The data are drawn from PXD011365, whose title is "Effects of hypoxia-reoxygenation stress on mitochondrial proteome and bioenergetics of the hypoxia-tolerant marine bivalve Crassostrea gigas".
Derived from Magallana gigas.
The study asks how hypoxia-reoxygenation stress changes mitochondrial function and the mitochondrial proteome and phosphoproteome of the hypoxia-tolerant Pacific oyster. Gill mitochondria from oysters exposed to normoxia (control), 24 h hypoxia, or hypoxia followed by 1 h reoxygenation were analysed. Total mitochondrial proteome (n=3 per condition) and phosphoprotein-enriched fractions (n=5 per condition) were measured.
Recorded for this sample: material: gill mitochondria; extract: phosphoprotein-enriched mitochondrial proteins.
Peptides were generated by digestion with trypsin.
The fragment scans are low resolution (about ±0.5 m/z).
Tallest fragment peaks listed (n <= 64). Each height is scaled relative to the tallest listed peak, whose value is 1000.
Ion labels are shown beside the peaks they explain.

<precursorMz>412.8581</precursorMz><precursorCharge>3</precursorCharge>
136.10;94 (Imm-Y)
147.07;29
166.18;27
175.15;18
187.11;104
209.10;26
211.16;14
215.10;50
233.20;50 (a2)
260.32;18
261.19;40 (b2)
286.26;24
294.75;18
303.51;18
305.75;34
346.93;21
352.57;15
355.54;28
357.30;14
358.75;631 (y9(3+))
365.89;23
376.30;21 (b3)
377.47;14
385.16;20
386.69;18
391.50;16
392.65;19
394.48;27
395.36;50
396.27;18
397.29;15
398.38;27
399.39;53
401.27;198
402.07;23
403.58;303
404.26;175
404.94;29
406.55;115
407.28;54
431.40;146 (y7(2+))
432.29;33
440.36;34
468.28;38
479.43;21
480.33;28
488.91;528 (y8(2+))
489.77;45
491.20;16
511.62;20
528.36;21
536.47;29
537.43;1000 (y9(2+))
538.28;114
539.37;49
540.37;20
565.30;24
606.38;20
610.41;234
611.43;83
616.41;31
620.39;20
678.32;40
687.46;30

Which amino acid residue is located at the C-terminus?
Arginine, symbol R.

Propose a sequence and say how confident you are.
#1 YPDGSEQERR (high)

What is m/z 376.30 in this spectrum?
m/z 376.30 is b3: the first 3 residues (YPD), charge 1+.

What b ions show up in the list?
b2 and b3.